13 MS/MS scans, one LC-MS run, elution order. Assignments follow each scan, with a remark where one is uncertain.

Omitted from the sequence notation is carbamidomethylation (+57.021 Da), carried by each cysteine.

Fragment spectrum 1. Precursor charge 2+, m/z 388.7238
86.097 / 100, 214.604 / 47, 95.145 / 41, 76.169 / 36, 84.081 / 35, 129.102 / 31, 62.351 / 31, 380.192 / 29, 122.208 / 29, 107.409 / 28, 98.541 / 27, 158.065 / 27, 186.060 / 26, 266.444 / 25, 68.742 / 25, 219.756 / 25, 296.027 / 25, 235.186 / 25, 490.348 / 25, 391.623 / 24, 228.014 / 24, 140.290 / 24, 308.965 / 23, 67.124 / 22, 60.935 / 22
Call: no confident match

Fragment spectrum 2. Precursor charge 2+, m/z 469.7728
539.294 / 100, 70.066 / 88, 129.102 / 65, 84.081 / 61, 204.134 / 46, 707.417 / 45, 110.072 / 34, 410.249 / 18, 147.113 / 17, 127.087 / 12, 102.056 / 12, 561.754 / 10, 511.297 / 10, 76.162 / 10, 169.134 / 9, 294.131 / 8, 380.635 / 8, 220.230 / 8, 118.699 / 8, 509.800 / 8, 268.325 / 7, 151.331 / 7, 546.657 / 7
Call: not identified

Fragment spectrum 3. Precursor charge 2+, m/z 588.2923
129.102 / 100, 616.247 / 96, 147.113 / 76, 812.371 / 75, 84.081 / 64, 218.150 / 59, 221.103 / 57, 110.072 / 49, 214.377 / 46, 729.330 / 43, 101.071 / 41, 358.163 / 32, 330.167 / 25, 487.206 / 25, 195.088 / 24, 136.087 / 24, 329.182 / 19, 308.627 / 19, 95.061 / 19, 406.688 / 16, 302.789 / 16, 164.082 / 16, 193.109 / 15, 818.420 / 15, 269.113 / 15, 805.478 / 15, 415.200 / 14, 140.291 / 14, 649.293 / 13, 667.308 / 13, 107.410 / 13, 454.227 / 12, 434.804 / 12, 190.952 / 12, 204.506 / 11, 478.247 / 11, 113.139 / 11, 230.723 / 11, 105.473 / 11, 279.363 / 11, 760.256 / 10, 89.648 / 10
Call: unassigned

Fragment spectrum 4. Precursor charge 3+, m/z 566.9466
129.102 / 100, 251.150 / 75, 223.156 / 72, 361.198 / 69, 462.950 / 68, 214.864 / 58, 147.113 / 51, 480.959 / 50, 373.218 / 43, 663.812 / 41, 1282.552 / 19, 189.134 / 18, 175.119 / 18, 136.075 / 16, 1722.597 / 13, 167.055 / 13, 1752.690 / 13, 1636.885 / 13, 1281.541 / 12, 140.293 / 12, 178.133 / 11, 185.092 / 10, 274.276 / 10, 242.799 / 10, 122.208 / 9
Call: unknown

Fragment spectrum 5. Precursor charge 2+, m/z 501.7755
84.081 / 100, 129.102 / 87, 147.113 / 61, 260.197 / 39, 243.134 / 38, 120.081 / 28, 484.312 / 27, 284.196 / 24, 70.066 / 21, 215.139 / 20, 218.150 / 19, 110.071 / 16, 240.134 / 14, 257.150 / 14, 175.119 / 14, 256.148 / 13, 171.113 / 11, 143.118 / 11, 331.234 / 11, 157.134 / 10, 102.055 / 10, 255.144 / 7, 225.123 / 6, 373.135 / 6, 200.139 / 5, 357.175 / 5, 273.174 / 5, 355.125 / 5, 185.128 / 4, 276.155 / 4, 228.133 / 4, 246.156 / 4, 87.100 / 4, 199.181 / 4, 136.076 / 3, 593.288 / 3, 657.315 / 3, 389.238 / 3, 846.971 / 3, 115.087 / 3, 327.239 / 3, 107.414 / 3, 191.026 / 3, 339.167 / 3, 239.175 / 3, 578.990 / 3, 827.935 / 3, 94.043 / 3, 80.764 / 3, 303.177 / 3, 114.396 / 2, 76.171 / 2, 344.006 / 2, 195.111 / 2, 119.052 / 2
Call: no reliable match

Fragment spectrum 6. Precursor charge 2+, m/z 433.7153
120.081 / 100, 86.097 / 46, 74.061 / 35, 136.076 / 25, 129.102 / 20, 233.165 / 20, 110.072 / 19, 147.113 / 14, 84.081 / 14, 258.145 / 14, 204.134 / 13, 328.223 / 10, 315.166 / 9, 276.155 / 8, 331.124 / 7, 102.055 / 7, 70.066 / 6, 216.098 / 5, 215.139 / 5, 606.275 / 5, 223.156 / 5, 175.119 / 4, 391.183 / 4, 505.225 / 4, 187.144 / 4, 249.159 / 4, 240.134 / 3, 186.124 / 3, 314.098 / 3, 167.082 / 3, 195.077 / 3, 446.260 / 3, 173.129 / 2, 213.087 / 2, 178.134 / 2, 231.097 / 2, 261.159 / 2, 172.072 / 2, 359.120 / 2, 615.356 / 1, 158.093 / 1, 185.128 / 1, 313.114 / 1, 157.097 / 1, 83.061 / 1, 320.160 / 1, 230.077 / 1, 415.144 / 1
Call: FLTNDEK (confidence 0.80)
Peak identities: imm(T) at 74.061 | imm(K-NH3) at 84.081 | imm(L/I) at 86.097 | imm(E) at 102.055 | imm(F) at 120.081 | y1-H2O at 129.102 | y1 at 147.113 | internal LT-CO at 187.144 | internal LT at 215.139 | internal TN at 216.098 | internal ND at 230.077 | a2 at 233.165 | y2-H2O at 258.145 | b2 at 261.159 | y2 at 276.155 | internal TND-H2O at 313.114 | internal TND at 331.124 | internal NDE at 359.120 | y3 at 391.183 | y4 at 505.225 | y5 at 606.275

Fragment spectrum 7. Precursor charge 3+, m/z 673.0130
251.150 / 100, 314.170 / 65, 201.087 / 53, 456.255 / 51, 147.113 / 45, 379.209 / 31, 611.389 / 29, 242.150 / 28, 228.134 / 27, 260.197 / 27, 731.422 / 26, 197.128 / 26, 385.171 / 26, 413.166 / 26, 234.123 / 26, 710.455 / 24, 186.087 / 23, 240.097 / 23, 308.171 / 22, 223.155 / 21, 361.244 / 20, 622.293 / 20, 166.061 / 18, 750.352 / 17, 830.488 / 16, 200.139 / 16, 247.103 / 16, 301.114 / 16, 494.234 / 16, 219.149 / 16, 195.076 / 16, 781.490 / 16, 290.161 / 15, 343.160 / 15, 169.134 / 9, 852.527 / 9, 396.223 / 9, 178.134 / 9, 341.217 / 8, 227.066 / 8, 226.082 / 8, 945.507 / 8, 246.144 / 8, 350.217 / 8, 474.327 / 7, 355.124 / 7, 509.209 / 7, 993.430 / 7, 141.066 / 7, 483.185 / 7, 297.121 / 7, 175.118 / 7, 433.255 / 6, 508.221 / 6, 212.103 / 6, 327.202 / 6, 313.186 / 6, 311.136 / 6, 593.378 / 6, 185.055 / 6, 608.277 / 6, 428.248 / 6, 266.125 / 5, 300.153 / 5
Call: not identified

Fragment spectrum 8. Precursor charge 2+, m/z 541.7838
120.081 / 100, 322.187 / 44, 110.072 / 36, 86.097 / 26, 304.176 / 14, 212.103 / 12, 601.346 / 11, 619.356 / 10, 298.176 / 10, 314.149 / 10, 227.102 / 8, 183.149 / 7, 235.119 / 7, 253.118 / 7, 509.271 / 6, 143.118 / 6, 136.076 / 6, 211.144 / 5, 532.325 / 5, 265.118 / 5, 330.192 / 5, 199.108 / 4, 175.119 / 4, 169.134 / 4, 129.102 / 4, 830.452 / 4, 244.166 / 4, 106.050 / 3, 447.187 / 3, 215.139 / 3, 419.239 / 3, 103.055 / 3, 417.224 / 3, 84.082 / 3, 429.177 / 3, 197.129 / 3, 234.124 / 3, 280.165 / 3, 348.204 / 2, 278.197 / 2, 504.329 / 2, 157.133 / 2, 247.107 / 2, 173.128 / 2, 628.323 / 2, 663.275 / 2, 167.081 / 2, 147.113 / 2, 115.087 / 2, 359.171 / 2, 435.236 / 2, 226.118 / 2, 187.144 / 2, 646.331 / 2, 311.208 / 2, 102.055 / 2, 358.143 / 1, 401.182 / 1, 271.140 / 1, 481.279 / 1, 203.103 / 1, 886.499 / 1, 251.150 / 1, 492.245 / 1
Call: no confident match

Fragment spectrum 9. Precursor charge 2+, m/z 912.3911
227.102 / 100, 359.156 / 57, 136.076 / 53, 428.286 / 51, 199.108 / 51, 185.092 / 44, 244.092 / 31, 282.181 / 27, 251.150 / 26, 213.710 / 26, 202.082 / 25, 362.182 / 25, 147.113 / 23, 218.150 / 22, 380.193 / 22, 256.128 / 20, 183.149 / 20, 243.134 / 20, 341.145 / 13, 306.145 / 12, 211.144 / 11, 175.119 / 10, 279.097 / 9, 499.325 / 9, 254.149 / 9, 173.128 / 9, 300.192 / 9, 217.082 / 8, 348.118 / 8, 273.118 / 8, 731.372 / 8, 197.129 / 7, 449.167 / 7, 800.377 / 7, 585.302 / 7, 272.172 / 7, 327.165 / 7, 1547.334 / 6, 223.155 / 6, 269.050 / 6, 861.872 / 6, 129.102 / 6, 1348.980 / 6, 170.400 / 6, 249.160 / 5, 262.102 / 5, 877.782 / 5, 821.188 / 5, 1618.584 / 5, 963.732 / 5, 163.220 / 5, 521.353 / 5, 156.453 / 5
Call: unidentified

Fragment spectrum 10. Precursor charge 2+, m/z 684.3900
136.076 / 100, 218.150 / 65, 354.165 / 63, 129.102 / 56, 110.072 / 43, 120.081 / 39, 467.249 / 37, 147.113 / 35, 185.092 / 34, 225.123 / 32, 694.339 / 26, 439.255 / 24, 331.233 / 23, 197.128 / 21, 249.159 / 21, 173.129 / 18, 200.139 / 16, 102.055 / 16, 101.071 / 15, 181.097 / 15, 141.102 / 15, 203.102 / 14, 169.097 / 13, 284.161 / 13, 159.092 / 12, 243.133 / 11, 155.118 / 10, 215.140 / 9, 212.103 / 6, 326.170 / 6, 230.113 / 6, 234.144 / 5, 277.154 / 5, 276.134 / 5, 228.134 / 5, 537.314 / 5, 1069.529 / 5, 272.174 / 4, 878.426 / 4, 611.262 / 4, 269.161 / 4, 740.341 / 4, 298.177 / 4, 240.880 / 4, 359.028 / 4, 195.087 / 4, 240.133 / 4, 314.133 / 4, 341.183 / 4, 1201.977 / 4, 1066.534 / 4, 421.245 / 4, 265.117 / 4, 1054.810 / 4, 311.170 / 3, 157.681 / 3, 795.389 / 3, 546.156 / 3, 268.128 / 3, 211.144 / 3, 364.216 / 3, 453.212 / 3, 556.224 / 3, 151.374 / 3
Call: none found

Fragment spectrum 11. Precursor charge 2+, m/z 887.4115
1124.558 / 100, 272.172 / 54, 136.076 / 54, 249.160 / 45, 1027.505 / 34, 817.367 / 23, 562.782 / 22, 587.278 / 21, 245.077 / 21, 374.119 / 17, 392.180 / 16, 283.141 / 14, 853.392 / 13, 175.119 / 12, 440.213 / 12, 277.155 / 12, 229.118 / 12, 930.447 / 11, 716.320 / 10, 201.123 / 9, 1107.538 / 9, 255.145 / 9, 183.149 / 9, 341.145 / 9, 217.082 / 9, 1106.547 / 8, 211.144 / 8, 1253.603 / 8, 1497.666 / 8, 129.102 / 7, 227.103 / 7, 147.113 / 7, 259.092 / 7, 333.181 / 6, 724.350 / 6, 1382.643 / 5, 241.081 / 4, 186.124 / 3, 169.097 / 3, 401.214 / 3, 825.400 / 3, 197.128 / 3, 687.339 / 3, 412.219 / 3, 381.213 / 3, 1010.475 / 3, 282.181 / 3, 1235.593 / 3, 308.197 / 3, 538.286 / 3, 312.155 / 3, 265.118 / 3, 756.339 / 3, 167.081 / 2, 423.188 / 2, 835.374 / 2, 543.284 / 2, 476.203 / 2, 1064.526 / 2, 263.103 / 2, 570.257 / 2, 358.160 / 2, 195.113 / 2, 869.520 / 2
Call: unidentified

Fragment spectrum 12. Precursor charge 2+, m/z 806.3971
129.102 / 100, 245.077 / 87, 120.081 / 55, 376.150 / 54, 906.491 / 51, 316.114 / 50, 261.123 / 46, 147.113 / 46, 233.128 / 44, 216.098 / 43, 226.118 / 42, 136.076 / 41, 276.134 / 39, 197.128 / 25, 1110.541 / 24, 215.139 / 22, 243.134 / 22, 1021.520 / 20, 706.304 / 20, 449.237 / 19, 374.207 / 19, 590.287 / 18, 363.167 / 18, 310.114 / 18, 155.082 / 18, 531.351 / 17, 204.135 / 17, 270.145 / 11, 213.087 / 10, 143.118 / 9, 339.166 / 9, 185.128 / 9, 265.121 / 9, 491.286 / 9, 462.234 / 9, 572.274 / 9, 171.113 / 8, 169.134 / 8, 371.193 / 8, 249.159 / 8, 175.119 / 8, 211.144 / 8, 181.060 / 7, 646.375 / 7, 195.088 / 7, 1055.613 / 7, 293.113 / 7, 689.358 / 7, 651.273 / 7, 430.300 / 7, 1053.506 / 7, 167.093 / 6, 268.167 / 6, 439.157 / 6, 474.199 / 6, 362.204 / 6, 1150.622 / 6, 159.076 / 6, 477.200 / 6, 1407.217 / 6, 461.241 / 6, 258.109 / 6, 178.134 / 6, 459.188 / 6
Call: not identified

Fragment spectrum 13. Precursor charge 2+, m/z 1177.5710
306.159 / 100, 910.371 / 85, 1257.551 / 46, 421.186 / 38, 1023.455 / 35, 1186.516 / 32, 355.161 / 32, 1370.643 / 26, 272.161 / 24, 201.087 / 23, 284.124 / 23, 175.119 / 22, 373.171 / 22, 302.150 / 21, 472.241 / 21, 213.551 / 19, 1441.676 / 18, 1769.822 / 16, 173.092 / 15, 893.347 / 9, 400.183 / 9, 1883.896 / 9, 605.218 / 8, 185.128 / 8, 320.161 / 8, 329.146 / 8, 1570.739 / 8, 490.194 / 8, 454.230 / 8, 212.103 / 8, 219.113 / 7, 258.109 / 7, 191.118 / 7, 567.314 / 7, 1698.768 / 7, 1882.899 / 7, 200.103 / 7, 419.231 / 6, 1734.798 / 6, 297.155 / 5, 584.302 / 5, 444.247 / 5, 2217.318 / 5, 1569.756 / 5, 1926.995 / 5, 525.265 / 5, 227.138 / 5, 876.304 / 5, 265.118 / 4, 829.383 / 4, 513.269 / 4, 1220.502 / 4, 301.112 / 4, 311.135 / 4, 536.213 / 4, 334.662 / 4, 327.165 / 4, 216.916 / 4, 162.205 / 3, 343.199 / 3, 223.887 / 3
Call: unassigned

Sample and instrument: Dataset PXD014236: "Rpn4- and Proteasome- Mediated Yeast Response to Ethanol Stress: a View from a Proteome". The sample is from Saccharomyces cerevisiae. Baker's yeast strains (wild type, RPN4 deletion, and reduced-proteasome PRE1 promoter mutant) were exposed briefly to ethanol. The proteomes were compared to see how the ubiquitin-proteasome system and Rpn4 shape the ethanol stress response. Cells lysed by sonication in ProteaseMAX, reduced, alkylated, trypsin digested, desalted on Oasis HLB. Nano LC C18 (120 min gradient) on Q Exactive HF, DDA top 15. The sample: medium: YPD. Enzyme: trypsin. The experiment used Q Exactive HF as its mass spectrometer.